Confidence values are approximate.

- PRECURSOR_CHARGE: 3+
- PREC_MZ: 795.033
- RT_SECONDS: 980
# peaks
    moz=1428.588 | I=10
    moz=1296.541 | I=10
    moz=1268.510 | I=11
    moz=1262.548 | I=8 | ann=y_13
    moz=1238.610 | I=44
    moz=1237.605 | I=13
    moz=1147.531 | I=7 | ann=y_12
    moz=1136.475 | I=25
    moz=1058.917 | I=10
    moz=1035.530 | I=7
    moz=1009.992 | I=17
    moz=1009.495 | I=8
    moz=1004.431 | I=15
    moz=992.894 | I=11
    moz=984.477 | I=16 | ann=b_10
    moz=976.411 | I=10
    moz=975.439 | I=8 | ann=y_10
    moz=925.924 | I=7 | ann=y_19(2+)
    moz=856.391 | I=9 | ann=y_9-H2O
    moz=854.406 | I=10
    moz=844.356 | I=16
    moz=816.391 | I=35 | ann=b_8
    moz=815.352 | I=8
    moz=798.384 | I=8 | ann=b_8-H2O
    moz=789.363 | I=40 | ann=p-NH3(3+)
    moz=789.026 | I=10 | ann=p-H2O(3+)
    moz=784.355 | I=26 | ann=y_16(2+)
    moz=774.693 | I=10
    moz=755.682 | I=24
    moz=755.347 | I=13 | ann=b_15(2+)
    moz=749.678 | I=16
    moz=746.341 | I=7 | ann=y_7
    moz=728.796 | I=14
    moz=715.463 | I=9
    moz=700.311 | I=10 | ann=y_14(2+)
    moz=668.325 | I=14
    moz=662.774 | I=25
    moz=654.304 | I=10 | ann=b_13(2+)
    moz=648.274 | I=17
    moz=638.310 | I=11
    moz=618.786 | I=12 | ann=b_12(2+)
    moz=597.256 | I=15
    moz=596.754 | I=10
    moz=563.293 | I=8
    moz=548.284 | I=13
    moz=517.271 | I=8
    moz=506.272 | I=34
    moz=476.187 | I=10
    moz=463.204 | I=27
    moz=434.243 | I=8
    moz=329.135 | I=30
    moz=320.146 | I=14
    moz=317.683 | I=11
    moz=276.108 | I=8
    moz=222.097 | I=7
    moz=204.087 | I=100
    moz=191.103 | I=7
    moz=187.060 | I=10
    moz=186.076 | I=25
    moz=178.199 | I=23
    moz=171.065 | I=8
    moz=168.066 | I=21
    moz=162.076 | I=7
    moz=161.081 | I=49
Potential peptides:
#1 YGPKSPADPAHDATTGATGTHTET (prob. 90%)
PTMs: none
Formula: C100H151N29O39
Theoretical neutral mass: 2382.0724 Da
Matched intensity: 22%
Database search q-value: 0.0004
Protein's organism: Physcomitrium patens
Observed mass: 2382.077 Da

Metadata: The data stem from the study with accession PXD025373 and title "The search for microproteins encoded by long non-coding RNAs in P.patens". Sample origin: Physcomitrium patens. The analysis was done without digesting the sample with a protease. Peptides were fragmented with HCD and the spectra were recorded on Q Exactive HF.